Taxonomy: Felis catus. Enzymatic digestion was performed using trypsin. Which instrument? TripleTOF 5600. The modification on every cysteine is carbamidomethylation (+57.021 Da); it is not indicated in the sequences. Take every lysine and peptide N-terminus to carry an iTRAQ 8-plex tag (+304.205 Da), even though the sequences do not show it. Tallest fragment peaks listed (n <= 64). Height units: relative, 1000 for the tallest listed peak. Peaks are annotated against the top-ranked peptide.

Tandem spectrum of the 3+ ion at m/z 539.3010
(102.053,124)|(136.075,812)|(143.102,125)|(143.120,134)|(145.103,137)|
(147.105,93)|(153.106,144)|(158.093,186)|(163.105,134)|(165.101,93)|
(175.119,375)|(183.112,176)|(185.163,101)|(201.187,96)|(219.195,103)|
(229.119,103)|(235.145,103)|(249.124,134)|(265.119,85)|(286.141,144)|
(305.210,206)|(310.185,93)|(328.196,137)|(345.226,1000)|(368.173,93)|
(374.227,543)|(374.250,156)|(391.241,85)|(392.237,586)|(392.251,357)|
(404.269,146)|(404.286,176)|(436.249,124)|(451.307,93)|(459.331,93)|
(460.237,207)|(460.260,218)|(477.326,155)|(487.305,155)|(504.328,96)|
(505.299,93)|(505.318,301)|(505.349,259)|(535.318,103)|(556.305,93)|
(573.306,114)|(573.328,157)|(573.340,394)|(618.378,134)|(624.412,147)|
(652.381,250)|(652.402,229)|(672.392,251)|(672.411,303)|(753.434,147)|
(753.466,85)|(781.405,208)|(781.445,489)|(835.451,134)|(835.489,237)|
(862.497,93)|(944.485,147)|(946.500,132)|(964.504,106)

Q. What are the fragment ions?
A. y(3) 345.23; imm. Y 136.08; b(4) 781.45; y(5) 573.34; y(1) 175.12; b(1) 392.25; y(6) 672.41; b(3) 652.40; y(4) 460.26; y(1)-NH3 158.09; a(2) 477.33; a(3) 624.41; b(5) 944.49; internal-LDG 286.14; y(3)-NH3 328.20; y(7) 835.45; y(8)-H2O 946.50; y(8) 964.50; internal-LD 229.12; y(5)-NH3 556.31

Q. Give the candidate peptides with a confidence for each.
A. {"SIFEYVLDGIR": 0.99}

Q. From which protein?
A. AIG1-type G domain-containing protein (LOC123384081, A0ABI8AAK3), residues 284 to 294.

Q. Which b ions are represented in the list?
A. b1, b3, b4 and b5.

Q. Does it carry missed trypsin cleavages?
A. Missed cleavages: none.

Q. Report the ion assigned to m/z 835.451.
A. The ion y(7) gives the peak at m/z 835.451; it corresponds to the last 7 residues (YVLDGIR), charge 1+.